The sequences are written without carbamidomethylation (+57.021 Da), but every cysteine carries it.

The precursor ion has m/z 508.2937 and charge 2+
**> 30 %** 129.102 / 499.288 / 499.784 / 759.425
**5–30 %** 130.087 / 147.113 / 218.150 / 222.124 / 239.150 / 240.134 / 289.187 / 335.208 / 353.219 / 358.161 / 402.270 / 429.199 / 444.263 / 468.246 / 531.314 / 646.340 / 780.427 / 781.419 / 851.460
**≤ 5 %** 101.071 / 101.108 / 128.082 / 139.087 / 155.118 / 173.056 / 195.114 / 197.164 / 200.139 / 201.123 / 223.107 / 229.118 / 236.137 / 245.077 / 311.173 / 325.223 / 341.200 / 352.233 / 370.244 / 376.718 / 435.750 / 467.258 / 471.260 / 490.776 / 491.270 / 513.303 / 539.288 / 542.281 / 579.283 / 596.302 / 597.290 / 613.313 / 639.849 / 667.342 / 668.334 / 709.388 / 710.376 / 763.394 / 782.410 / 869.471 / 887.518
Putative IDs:
* QKLDELAAK (99%)
Chemical formula: C44H78N12O15
Calculated monoisotopic mass: 1014.5710 Da
Mass error: +1.9 ppm
Organism: Burkholderia thailandensis
Order not fixed by the main ion series: none
Assignments: 147.113 = y1 +K | 218.150 = y2 +A | 289.187 = y3 +A | 402.270 = y4 +L | 531.314 = y5 +E | 646.340 = y6 +D | 759.425 = y7 +L | 887.518 = y8 +K | 444.263 = y8++ | 370.244 = b3 +QKL | 869.471 = b8 | 129.102 = y1-H2O | 130.087 = y1-NH3 | 200.139 = y2-H2O | 201.123 = y2-NH3 | 513.303 = y5-H2O | 435.750 = y8-NH3++ | 239.150 = b2-H2O | 240.134 = b2-NH3 | 352.233 = b3-H2O | 353.219 = b3-NH3 | 467.258 = b4-H2O | 468.246 = b4-NH3 | 596.302 = b5-H2O | 597.290 = b5-NH3 | 709.388 = b6-H2O | 710.376 = b6-NH3 | 780.427 = b7-H2O | 851.460 = b8-H2O | 101.071 = a1 | 499.288 = parent-H2O++ | 499.784 = parent-NH3++ | 229.118 = internal LD | 245.077 = internal DE | 358.161 = internal LDE | 429.199 = internal DELA | 101.108 = imm. K

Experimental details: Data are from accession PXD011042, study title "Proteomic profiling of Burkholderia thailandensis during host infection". The study covers Homo sapiens and Burkholderia thailandensis. Experimental condition: extract: total lysate (input); fraction: gel band 9. enzyme=trypsin. Measured on Q Exactive.